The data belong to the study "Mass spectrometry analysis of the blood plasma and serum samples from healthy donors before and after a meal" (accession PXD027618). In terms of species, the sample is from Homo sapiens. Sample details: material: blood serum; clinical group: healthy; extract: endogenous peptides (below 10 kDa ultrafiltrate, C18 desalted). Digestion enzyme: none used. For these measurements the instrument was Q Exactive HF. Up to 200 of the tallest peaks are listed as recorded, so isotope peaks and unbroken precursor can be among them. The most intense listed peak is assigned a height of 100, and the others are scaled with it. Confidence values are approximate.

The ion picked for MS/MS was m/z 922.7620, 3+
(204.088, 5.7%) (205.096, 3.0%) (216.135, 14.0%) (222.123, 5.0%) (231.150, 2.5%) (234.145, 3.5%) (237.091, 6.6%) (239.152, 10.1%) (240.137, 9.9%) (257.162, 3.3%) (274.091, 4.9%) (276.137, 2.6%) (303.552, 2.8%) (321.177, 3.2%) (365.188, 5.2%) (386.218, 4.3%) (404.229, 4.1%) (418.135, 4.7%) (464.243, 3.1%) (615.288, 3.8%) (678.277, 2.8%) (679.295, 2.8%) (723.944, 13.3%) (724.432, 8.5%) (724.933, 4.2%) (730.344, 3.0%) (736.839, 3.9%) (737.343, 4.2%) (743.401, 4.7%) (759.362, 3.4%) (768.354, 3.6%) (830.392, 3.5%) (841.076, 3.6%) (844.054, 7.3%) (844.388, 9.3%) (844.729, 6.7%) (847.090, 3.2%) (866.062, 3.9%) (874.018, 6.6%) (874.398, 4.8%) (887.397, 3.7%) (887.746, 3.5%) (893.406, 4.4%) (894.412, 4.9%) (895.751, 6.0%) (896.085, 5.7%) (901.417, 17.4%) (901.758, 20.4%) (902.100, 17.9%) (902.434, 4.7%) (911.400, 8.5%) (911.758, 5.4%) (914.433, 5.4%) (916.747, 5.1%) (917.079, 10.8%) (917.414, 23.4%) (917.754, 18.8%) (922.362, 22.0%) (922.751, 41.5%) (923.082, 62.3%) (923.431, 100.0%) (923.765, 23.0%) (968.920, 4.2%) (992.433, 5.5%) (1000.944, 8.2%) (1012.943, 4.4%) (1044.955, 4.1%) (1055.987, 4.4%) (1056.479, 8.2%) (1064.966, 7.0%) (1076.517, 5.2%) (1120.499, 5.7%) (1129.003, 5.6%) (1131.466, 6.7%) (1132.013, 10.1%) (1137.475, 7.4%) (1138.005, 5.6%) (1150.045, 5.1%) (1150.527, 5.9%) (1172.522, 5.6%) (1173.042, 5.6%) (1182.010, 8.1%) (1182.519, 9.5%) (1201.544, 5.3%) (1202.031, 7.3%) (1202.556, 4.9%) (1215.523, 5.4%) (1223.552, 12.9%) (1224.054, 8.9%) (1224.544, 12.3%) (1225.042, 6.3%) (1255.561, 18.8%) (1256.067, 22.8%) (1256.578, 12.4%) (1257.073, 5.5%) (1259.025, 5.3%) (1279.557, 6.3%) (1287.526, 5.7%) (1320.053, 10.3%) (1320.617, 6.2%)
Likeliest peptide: KQFTSSTSYNRGDSTFESKSYKM(+15.99)A, 0.90
Modified residues: oxidation on M23; Molecular formula: C118H180N32O43S; Bond coverage: 7 of 23; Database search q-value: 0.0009; Protein's organism: Homo sapiens; Observed mass: 2765.264 Da; Residues the ladder does not order: K1-Q2, T4-D13, S14-E17, S18-K19, S20-Y21, M23-A24
Peak annotations:
| m/z | ion |
|---|---|
| 237.091 | y2+ |
| 239.152 | b2-H2O+ |
| 240.137 | b2-NH3+ |
| 257.162 | b2+ |
| 365.188 | y3+ |
| 386.218 | b3-H2O+ |
| 404.229 | b3+ |
| 615.288 | y5+ |
| 736.839 | b13++ |
| 737.343 | b13++ isotope |
| 830.392 | y7+ |
| 916.747 | p-H2O+++ |
| 917.079 | p-NH3+++ |
| 917.414 | p-NH3+++ isotope |
| 917.754 | p-NH3+++ 2nd isotope |
| 968.920 | b17++ |
| 1076.517 | b19++ |
| 1173.042 | y21-H2O++ |
| 1182.010 | y21++ |
| 1182.519 | y21++ isotope |
| 1201.544 | b21++ |
| 1255.561 | y22++ |
| 1256.067 | y22++ isotope |
| 1256.578 | y22++ 2nd isotope |
| 1257.073 | y22++ 3rd isotope |